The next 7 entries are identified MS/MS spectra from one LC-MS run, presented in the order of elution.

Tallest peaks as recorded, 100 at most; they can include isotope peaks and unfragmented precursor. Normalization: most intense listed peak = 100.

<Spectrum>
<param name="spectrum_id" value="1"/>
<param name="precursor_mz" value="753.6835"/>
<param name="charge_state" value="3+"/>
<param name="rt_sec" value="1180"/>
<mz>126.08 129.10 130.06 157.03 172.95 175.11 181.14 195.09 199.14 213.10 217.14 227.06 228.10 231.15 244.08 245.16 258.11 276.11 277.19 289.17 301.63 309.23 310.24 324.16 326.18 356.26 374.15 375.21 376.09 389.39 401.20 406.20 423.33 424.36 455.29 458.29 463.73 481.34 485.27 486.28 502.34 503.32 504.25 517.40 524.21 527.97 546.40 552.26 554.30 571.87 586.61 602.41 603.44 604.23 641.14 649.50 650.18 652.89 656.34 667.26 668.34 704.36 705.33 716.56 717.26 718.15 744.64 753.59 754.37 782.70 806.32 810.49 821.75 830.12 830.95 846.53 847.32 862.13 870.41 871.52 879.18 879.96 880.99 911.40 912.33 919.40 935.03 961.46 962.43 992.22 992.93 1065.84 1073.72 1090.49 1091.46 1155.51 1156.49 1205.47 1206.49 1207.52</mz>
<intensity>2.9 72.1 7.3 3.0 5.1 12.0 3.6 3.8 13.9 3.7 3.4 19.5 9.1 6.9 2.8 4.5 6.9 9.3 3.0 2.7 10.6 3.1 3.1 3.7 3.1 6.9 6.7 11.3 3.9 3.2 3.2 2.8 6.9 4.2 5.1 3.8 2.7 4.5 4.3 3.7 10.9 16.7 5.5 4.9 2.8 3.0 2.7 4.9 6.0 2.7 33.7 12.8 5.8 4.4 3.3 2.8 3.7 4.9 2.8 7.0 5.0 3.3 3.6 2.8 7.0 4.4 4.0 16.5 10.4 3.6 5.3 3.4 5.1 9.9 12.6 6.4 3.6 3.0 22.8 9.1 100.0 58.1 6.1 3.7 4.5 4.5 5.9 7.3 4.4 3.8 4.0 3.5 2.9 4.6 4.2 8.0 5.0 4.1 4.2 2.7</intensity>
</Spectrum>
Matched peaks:
  879.18 y15^2+
  586.61 y15^3+
  503.32 y4
  602.41 y5
  175.11 y1
  375.21 y3
  502.34 b4
  301.63 y5^2+
  830.12 y14^2+
  276.11 b2
  961.46 y8
  846.53 y7
  504.25 y4 isotope
  1090.49 y9
  962.43 y8 isotope
  1205.47 y10
  376.09 y3 isotope
  810.49 b7
Proposed sequence: KFPEPPNNEDEDEDVKAER isolated at M+1, probability 95%
Molecular formula: C95H144N26O38; Share of listed intensity explained: 33%; Bond coverage: 12 of 18

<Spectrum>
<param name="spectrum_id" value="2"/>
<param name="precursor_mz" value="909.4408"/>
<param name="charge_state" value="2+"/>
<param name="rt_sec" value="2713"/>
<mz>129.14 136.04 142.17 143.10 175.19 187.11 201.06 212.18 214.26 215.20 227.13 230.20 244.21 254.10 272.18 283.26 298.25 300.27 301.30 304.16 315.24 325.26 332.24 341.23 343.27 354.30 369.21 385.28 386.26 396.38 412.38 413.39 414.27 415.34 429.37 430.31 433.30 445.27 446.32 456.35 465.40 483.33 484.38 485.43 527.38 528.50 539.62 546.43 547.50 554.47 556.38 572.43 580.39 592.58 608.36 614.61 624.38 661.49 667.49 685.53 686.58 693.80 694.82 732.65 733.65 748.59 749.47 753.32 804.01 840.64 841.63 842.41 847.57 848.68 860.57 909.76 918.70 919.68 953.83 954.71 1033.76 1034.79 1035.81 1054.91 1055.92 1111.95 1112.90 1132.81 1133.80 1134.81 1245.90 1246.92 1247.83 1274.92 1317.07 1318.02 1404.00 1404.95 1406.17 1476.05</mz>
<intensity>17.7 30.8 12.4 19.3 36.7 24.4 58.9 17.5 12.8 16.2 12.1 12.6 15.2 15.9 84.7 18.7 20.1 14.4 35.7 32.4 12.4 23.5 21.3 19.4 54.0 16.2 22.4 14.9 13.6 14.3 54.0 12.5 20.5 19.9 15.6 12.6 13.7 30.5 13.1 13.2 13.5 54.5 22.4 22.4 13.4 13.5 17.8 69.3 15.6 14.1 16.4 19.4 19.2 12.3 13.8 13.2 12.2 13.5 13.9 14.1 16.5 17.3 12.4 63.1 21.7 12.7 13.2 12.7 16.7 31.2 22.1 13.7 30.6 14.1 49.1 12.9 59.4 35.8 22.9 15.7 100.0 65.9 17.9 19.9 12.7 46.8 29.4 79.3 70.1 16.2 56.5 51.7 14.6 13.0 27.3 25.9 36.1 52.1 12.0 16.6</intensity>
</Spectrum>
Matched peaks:
  1033.76 y9
  272.18 b3
  1132.81 y10
  1133.80 y10 isotope
  546.43 y4
  1034.79 y9 isotope
  732.65 y6
  918.70 y8
  201.06 b2
  1245.90 y11
  483.33 b6-18
  343.27 b4
  1246.92 y11 isotope
  175.19 y1
  1404.00 y13
  919.68 y8 isotope
  304.16 y2
  847.57 y7
  325.26 b4-18
  484.38 b6-18 isotope
  733.65 y6 isotope
  414.27 b5
  572.43 b7
  547.50 y4 isotope
  244.21 a3
  396.38 b5-18
  554.47 b7-18
  685.53 b8
  848.68 y7 isotope
  667.49 b8-18
  433.30 y3
  528.50 y4-18
  661.49 y5
Proposed sequence: AEAAASALVDADADLEER isolated at M+1, probability 99%
Molecular formula: C74H121N21O32; Share of listed intensity explained: 50%; Bond coverage: 15 of 17

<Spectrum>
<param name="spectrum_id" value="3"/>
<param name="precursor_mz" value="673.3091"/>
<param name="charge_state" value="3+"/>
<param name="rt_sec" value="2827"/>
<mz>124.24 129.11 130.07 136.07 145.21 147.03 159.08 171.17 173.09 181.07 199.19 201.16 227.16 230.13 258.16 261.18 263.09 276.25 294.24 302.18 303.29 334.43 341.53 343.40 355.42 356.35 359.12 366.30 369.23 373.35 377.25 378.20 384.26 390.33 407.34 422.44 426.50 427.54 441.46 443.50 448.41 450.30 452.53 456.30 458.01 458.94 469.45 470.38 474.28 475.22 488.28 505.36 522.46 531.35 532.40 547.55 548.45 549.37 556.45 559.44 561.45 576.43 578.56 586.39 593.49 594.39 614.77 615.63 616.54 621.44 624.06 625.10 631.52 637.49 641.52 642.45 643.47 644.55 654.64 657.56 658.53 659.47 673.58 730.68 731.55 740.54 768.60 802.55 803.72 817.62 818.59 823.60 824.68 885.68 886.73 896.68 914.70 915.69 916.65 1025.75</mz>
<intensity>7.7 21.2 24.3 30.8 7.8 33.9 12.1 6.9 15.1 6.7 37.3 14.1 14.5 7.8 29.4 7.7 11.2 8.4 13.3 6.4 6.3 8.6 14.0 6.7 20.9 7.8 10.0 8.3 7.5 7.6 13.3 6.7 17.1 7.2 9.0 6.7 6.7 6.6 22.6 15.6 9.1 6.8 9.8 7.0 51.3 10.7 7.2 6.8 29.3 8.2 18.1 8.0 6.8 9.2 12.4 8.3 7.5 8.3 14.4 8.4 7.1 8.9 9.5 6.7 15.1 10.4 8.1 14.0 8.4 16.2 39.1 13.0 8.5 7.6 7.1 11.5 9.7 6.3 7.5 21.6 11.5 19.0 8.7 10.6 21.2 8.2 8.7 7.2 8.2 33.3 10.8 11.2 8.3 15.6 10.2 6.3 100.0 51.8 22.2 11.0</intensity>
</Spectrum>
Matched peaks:
  914.70 y7
  915.69 y7 isotope
  458.01 y7^2+
  817.62 y6
  441.46 y3
  657.56 y5
  731.55 b6
  355.42 b3
  443.50 b8-18^2+
  556.45 y4
  294.24 y2
  658.53 y5 isotope
  818.59 y6 isotope
  452.53 b8^2+ or b4-17
  469.45 b4
  802.55 b7
  522.46 y8^2+
Proposed sequence: LIQNM[Oxidation]DATAEPC[Carbamidomethyl]TDFFK isolated at M+1, probability 99%
Molecular formula: C87H133N21O30S2; Share of listed intensity explained: 30%; Bond coverage: 11 of 16

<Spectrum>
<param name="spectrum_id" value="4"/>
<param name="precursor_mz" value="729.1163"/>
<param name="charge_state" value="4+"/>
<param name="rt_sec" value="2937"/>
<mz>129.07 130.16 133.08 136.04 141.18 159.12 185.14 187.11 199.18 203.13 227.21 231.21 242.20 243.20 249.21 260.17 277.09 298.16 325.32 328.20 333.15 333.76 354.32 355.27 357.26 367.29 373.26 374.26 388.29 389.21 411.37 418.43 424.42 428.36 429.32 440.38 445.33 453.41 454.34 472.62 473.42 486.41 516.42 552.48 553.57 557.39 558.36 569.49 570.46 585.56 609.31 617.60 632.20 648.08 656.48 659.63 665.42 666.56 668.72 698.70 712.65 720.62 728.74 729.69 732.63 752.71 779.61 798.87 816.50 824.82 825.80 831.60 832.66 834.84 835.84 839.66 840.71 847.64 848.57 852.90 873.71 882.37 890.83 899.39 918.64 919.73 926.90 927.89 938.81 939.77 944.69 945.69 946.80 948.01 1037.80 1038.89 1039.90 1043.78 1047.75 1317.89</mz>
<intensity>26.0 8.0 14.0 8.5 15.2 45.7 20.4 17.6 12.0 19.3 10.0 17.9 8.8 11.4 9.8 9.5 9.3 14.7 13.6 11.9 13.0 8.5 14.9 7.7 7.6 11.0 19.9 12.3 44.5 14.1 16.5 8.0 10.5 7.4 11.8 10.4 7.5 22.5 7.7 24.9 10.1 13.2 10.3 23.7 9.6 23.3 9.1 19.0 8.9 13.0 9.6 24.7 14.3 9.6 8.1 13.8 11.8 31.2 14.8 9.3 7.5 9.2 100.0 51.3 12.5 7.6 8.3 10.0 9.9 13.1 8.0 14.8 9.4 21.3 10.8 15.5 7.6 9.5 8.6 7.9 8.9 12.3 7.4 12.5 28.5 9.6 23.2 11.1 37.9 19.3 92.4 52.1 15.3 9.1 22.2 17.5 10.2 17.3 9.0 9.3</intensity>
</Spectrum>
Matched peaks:
  944.69 y9
  945.69 y9 isotope
  159.12 immonium W
  388.29 y4
  938.81 y17^2+ or b9
  617.60 y6
  1037.80 b10 or y19^2+
  373.26 b3
  1043.78 y10
  839.66 b8
  389.21 y4 isotope
  486.41 b4
  824.82 y15^2+
  732.63 y7
  882.37 y16^2+
  516.42 y5
  798.87 b15^2+
  847.64 y8
  1317.89 y12
  840.71 b8 isotope
Proposed sequence: GEWIKPGAVVIDC[Carbamidomethyl]GINC[Carbamidomethyl]VPDDTKPSGK isolated at M+1, probability 98%
Molecular formula: C126H202N34O41S2; Share of listed intensity explained: 30%; Bond coverage: 13 of 26

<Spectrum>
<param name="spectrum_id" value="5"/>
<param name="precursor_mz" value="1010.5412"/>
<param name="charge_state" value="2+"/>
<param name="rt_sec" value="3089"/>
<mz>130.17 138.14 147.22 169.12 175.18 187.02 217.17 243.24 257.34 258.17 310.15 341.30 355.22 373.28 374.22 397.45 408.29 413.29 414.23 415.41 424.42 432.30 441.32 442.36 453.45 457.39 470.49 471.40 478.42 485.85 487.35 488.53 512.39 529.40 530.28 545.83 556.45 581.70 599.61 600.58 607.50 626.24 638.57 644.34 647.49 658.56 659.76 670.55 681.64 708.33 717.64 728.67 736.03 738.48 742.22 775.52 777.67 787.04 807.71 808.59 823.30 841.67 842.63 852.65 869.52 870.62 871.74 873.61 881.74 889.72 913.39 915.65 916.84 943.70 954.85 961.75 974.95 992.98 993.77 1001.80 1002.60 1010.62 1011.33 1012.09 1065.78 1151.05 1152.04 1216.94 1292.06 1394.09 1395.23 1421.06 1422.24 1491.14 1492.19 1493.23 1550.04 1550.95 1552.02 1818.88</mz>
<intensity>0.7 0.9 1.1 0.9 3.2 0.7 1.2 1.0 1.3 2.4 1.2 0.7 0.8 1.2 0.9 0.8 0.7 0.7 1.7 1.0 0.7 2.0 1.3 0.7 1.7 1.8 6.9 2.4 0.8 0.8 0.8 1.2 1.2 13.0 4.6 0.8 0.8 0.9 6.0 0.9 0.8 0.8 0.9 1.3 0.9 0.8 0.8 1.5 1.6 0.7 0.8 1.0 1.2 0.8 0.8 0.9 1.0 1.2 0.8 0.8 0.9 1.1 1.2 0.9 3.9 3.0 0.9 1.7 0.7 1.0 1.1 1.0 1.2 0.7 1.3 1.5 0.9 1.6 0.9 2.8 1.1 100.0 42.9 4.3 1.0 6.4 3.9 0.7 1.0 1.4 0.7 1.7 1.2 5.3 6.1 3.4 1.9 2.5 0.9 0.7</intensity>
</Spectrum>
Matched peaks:
  529.40 b4
  470.49 y4
  1151.05 y10
  1492.19 y13 isotope
  599.61 y5
  1491.14 y13
  530.28 b4 isotope
  1152.04 y10 isotope
  869.52 b7
  175.18 y1
  471.40 y4 isotope
  258.17 b2
  1550.04 b13
  873.61 b15^2+
  1421.06 b12
  414.23 b3
  453.45 y4-17
  1394.09 y12
  954.85 y8
  257.34 y2-17
  512.39 b4-17
  1422.24 b12 isotope
  373.28 y3
  841.67 y7
  1065.78 b9
  728.67 y6
  600.58 y5 isotope
  852.65 b7-17
  974.95 y16^2+
  397.45 b3-17
  1395.23 y12 isotope
  881.74 y15^2+
Proposed sequence: AWRDPNEPVLLEEPVVR isolated at M+1, probability 99%
Molecular formula: C91H143N25O27; Share of listed intensity explained: 29%; Bond coverage: 14 of 16

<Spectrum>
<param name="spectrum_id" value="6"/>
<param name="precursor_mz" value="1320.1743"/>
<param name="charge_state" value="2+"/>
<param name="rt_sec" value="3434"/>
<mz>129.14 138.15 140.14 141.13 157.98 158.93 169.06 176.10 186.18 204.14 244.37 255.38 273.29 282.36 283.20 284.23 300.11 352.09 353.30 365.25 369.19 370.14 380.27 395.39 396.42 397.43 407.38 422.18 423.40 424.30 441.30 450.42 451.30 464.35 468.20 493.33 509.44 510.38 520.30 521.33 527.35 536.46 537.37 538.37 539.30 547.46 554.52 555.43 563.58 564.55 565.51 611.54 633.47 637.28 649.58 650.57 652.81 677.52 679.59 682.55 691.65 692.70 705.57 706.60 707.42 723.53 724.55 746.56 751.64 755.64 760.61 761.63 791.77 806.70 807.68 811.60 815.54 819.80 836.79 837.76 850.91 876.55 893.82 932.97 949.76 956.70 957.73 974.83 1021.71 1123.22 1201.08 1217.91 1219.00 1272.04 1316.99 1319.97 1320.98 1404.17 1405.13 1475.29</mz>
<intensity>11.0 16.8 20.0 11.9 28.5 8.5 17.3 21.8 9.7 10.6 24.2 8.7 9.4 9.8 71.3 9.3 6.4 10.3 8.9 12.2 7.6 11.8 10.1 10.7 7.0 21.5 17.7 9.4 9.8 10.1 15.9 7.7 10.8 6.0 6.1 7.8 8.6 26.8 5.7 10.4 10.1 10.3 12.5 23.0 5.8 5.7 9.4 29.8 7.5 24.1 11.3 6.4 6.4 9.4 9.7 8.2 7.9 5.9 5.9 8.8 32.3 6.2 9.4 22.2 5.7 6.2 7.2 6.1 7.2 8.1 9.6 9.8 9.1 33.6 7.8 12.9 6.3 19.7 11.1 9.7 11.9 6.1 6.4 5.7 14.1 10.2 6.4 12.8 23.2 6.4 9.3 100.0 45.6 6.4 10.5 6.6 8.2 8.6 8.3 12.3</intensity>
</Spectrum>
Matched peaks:
  1217.91 y11
  1219.00 y11 isotope
  806.70 y7
  691.65 y6
  555.43 b6
  244.37 y2
  1021.71 y9
  538.37 b6-17
  706.60 b8-17
  407.38 y3
  441.30 b5
  949.76 b10
  537.37 b6-18
  370.14 b4
  836.79 b9
  1316.99 y12
  424.30 b5-17
  527.35 a6
  423.40 b5-18
  705.57 b8-18
  273.29 b3
  255.38 b3-18
  807.68 y7 isotope
  893.82 y17-18^2+
  692.70 y6 isotope
  723.53 b8
  539.30 b6-17 isotope
  520.30 y4
  707.42 b8-17 isotope
Proposed sequence: SANPANPAILSEASVPVSQDGNLYPK, probability 99%
Molecular formula: C115H183N31O40; Share of listed intensity explained: 40%; Bond coverage: 15 of 25; Termini: one end was not made by the enzyme

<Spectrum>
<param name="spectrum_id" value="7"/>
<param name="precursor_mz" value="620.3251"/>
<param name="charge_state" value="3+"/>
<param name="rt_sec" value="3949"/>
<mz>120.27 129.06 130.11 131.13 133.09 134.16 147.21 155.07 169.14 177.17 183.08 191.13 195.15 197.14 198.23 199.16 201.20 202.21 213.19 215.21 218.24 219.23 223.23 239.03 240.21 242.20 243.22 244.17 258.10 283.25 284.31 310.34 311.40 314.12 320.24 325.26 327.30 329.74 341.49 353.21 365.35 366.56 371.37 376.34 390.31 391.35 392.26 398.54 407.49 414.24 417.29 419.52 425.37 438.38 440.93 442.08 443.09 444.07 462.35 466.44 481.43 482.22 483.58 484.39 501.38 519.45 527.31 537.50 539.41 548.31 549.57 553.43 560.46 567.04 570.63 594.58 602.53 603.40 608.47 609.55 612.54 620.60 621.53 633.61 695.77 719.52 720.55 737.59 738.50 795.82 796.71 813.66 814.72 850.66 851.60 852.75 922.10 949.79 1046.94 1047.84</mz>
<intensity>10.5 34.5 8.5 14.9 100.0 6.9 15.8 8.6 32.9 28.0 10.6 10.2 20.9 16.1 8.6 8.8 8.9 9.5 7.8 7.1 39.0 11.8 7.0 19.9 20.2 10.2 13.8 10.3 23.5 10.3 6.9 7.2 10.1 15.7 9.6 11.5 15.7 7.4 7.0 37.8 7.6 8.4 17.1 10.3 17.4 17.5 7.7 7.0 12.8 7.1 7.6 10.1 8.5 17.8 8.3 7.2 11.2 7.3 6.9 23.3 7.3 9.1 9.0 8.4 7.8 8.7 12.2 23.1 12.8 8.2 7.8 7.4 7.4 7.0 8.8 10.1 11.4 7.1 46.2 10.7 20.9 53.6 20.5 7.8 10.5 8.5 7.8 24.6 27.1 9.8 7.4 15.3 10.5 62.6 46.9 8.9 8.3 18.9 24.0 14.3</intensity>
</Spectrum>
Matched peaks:
  850.66 y8
  608.47 y6
  218.24 y2
  737.59 y7
  1046.94 y10
  466.44 b4-18 or y9-18^2+
  537.50 y5
  612.54 b5
  240.21 b2-18
  949.79 y9
  390.31 y4
  371.37 b3
  147.21 y1
  813.66 b7
  1047.84 y10 isotope
  609.55 y6 isotope
  120.27 immonium F
  594.58 b5-18
  519.45 y5-18
  719.52 y7-18
Proposed sequence: EQLLQSNPVLEAFGN[Deamidated]AK, probability 95%
Molecular formula: C82H131N21O28; Share of listed intensity explained: 28%; Bond coverage: 11 of 16

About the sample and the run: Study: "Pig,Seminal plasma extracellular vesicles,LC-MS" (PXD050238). The biological source of the sample is Sus scrofa domesticus. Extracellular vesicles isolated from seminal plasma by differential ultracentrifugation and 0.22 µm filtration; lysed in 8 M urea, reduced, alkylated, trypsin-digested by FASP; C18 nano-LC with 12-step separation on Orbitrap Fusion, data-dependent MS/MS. Enzyme: trypsin. Peptides were fragmented with HCD and the spectra were recorded on Orbitrap Fusion. The fragment scans are low resolution (about ±0.5 m/z).